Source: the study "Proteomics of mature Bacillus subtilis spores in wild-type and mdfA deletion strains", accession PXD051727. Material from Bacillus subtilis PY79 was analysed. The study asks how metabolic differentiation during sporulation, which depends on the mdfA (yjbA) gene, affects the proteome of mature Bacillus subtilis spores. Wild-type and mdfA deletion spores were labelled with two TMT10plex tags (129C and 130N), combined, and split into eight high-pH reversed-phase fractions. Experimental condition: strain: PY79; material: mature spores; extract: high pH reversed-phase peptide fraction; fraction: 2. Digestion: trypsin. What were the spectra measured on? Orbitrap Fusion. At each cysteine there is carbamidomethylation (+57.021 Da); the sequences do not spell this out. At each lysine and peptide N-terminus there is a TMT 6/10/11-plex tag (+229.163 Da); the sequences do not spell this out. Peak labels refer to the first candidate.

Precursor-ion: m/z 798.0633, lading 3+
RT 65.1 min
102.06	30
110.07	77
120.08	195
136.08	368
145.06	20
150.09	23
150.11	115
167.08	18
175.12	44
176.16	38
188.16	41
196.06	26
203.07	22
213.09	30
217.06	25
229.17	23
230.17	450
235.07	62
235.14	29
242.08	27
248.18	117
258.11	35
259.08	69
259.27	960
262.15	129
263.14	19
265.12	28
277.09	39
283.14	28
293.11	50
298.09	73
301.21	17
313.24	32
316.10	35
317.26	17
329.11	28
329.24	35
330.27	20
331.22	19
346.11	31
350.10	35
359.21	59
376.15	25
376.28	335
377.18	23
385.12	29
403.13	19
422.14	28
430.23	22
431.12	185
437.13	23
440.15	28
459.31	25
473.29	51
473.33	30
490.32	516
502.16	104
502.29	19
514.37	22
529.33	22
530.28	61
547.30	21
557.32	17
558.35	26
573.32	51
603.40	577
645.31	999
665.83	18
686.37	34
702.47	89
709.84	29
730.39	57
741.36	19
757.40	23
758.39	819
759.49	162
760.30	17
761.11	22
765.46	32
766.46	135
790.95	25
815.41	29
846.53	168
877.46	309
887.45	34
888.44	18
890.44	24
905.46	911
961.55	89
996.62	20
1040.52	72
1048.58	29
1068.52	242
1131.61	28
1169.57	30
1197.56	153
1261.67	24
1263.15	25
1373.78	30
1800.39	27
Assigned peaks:
376.28: y1
490.32: y2
603.40: y3
702.47: y4
759.49: y5
846.53: y6
961.55: y7
1048.58: y8
359.21: b1
530.28: b3
645.31: b4
758.39: b5
905.46: b6
1068.52: b7
1197.56: b8
473.29: y2-NH3
1131.61: y9-CH4SO
741.36: b5-NH3
887.45: b6-H2O
888.44: b6-NH3
331.22: a1
502.29: a3
730.39: a5
877.46: a6
1040.52: a7
1169.57: a8
145.06: SG internal
203.07: SD internal
217.06: M[+15.9949]S-H2O internal
235.07: M[+15.9949]S internal
259.08: EM[+15.9949]-H2O internal
265.12: YE-CO internal
277.09: EM[+15.9949] internal
293.11: YE internal
350.10: M[+15.9949]SD internal
422.14: YEM[+15.9949]-H2O internal
437.13: M[+15.9949]SDS internal
440.15: YEM[+15.9949] internal
102.06: imm E
120.08: imm F
136.08: imm Y
230.17: tag ion
Candidate peptides: {"EGNDLFYEM[+15.9949]SDSGVINK": "99%"}
Modifications: oxidation on M9
Elemental formula: C98[13C]8H164N22[15N]2O36S
Calculated mass: 2391.1670 Da
Precursor error: +0.5 ppm
Share of listed intensity explained: 70%
Backbone bonds with an ion: 15 of 16
From protein: ATP synthase subunit beta (atpD, P37809)
Taxon: Bacillus subtilis
Precursor neutral mass: 2391.168 Da